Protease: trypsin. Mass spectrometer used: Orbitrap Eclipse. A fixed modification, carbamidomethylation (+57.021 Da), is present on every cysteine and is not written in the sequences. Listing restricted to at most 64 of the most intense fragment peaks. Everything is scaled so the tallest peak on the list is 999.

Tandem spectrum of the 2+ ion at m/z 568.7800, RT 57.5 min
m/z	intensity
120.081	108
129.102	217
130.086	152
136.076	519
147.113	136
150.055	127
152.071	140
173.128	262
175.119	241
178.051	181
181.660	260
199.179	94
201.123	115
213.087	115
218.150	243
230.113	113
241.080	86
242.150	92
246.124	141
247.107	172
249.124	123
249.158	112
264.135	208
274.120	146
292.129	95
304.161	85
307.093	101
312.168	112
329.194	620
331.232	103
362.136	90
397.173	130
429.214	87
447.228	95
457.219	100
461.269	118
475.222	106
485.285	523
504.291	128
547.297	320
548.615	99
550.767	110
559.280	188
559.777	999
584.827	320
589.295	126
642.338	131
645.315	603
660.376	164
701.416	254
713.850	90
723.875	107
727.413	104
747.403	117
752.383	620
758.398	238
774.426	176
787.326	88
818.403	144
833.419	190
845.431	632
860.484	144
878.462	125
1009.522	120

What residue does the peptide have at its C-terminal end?
Arginine, i.e. R.

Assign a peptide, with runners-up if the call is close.
1. QYSLCGVPGR | confident

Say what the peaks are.
y1 175.119
y3 329.194
y5 485.285
y6 645.315
y7 758.398
y8 845.431
b2 292.129
y3-NH3 312.168
b2-H2O 274.120
b3-NH3 362.136
b4-NH3 475.222
a2 264.135
precursor-H2O²⁺ 559.777
internal-SL-CO 173.128
internal-SL 201.123
imm(Y) 136.076

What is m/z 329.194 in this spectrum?
The identity of the m/z 329.194 peak is y3: the last 3 residues (PGR), charge 1+.

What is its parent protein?
Probable oxidoreductase (Rv2776c, O86347), residues 52 to 61.

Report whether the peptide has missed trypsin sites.
It has none.

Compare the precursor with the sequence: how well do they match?
The m/z calculates to 568.7795, so the error is +0.9 ppm.